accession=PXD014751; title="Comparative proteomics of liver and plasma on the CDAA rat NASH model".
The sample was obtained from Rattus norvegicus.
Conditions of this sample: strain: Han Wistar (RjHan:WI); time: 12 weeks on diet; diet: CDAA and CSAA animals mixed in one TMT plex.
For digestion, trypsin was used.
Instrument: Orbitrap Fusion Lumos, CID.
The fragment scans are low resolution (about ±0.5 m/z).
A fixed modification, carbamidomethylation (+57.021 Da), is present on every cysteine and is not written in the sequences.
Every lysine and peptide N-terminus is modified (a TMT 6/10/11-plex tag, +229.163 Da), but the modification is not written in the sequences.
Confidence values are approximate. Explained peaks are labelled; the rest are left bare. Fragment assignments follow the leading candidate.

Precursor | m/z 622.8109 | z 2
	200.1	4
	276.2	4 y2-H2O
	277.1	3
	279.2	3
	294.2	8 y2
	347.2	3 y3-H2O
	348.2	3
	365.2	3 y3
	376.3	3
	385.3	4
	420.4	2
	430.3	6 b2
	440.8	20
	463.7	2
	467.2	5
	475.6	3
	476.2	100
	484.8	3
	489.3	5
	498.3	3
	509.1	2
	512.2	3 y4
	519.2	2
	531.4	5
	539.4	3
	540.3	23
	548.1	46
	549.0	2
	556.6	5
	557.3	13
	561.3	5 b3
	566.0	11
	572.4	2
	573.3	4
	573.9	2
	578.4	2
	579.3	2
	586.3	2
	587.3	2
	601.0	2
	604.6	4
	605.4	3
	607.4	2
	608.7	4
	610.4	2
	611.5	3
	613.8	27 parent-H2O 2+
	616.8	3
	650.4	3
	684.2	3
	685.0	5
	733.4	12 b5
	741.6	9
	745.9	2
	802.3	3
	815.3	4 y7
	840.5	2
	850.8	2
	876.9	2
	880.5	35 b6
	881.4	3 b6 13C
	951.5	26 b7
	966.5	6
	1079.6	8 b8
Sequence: TVMGDFAQF (99%)
Modifications: only the fixed ones; Bond coverage: 6 of 8; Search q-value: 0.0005; Measured neutral mass: 1243.607 Da; Residues whose order the peaks leave open: T1-V2, G4-D5